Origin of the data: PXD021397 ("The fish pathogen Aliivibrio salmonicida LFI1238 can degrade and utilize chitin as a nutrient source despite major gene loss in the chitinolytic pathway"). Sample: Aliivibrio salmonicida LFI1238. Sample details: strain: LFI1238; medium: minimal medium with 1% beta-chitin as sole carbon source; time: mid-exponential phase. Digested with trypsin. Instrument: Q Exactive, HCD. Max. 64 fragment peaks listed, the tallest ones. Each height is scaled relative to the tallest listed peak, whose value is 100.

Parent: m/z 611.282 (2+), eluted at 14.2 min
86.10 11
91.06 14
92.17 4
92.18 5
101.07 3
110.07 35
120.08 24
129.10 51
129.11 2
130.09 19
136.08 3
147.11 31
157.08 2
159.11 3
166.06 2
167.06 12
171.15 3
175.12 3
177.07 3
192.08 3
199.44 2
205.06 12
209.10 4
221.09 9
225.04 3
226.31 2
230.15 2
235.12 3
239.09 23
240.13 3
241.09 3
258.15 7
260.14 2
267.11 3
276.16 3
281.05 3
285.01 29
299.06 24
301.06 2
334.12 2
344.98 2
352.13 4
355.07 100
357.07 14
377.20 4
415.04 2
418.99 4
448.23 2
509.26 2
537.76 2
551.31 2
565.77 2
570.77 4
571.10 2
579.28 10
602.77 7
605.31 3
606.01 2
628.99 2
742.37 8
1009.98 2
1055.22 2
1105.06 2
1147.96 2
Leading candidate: M(ox)GFQHDLTEK
Match confidence: secure, 99%
Also possible: none in contention
Chemical formula: C52H80N14O18S; Calculated monoisotopic mass: 1220.5496 Da; Share of listed intensity explained: 42%; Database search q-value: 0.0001; Protein match: Negative modulator of initiation of replication (seqA, B6EHM3); Residues: 166-175; Organism: Aliivibrio salmonicida
Fragment ions:
147.11 y1 +K
276.16 y2 +E
377.20 y3 +T
605.31 y5 +DL
742.37 y6 +H
537.76 y9 2+ +GFQ
205.06 b2 +M(ox)G
352.13 b3 +F
129.10 y1-H2O
130.09 y1-NH3
258.15 y2-H2O
334.12 b3-H2O
177.07 a2
579.28 parent-CH4SO 2+
602.77 parent-NH3 2+
86.10 imm L/I
101.07 imm Q
110.07 imm H
120.08 imm F